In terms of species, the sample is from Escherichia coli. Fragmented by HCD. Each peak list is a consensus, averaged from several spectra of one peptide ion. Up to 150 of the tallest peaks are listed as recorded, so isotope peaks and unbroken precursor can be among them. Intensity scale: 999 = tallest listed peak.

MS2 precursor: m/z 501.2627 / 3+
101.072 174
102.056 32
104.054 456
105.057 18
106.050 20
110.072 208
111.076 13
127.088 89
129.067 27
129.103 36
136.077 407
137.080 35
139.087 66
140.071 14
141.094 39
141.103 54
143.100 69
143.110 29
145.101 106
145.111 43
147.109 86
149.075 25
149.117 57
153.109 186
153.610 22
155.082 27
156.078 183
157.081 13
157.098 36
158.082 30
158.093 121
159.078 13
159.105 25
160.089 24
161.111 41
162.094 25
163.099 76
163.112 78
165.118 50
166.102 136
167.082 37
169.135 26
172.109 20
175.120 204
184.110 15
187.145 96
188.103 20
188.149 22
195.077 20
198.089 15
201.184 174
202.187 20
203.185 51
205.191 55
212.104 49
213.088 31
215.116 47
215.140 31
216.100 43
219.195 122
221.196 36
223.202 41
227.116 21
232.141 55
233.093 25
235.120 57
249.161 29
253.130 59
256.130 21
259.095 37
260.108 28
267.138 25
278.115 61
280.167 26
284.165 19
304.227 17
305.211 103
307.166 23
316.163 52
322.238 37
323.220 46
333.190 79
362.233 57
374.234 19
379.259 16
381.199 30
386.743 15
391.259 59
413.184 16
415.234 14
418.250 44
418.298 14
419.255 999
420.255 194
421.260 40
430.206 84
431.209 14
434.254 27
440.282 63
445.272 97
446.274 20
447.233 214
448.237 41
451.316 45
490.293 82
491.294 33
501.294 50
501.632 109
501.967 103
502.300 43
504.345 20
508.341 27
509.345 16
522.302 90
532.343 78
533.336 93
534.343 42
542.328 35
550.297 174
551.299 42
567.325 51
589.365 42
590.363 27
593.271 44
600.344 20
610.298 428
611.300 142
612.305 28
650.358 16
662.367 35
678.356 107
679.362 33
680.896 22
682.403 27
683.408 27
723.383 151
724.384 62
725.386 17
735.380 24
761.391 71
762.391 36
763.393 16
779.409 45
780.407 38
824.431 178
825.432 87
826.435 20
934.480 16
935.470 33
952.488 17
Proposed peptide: [iTRAQ8plex]-NMQTLYNTGR
ID confidence: secure
Other possibilities: n/a
PTMs: an iTRAQ 8-plex tag on the N-terminus; Share of listed intensity explained: 55%; Source protein: Fructose-bisphosphate aldolase class 1 (fbaB, P0A991); Protein's organism: Escherichia coli; Order taken from the database: none
Marked peaks: 101.072 Imm-Q; 104.054 Imm-M; 105.057 Imm-M isotope; 136.077 Imm-Y; 137.080 Imm-Y isotope; 158.093 y1-NH3; 159.078 int TG; 175.120 y1; 187.145 int TL-CO; 188.103 int NT-CO; 188.149 int TL-CO isotope; 198.089 int NT-H2O; 215.116 y2-NH3; 215.140 int TL; 216.100 int NT; 232.141 y2; 260.108 int MQ; 278.115 int YN; 305.211 tag ion; 316.163 y3-NH3; 333.190 y3; 391.259 a1; 419.255 b1; 420.255 b1 isotope; 421.260 b1 2nd isotope; 430.206 y4-NH3; 431.209 y4-NH3 isotope; 447.233 y4; 448.237 y4 isotope; 522.302 a2; 550.297 b2; 551.299 b2 isotope; 593.271 y5-NH3; 610.298 y5; 611.300 y5 isotope; 612.305 y5 2nd isotope; 650.358 a3; 678.356 b3; 679.362 b3 isotope; 723.383 y6; 724.384 y6 isotope; 725.386 y6 2nd isotope; 761.391 b4-H2O; 762.391 b4-H2O isotope; 763.393 b4-H2O 2nd isotope; 779.409 b4; 780.407 b4 isotope; 824.431 y7; 825.432 y7 isotope; 826.435 y7 2nd isotope; 934.480 y8-H2O; 935.470 y8-NH3; 952.488 y8